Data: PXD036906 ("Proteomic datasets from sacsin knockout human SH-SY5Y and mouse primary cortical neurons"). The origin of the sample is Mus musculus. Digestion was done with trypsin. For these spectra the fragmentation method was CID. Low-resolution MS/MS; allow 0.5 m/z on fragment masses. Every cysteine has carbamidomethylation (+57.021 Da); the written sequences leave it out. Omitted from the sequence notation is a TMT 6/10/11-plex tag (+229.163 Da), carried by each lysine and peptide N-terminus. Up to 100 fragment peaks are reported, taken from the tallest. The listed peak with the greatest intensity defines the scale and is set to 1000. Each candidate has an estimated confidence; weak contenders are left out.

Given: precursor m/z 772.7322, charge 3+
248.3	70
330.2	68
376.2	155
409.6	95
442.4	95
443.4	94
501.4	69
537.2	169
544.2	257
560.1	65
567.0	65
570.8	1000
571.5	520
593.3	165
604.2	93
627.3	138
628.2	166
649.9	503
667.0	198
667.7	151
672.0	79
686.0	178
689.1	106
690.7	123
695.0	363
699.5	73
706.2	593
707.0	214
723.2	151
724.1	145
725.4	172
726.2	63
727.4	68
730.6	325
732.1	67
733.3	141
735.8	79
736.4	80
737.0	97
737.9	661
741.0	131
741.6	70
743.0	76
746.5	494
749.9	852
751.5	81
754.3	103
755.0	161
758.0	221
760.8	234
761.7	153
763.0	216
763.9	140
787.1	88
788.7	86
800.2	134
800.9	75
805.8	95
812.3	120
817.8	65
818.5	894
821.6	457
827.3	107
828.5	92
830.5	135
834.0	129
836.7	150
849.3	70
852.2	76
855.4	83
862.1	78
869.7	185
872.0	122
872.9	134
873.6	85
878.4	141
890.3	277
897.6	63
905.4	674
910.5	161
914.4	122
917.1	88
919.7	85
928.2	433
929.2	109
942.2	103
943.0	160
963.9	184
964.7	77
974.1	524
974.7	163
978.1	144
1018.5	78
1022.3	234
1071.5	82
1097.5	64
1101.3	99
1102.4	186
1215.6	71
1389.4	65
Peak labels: 537.2 (y4), 818.5 (y7 +PAL), 409.6 (y7²⁺), 905.4 (y8 +S), 1018.5 (y9 +L), 695.0 (y12²⁺ +PCL), 544.2 (b3 +ENA), 827.3 (b6 +PGE), 928.2 (b7 +T), 593.3 (b9²⁺ +PC), 649.9 (b10²⁺ +L), 706.2 (b11²⁺ +L), 749.9 (b12²⁺ +S), 834.0 (b14²⁺ +PA), 890.3 (b15²⁺ +L), 963.9 (b16²⁺ +F), 1071.5 (b18²⁺ +QS), 736.4 (y13-H2O²⁺), 800.9 (y14-H2O²⁺), 741.0 (b12-H2O²⁺), 929.2 (b7 13C)
Top candidate: ENAPGETPCLLSPALFQSR
Reliability: 90%
Modifications: only the fixed ones; Chemical formula: C98[13C]4H163N26[15N]O32S; Precursor error: -1.5 ppm; Bonds covered: 11 of 18; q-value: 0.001; Species: Mus musculus; Precursor neutral mass: 2315.175 Da; Residues whose order the peaks leave open: E1-A3, P4-E6, P8-C9, P13-A14, Q17-S18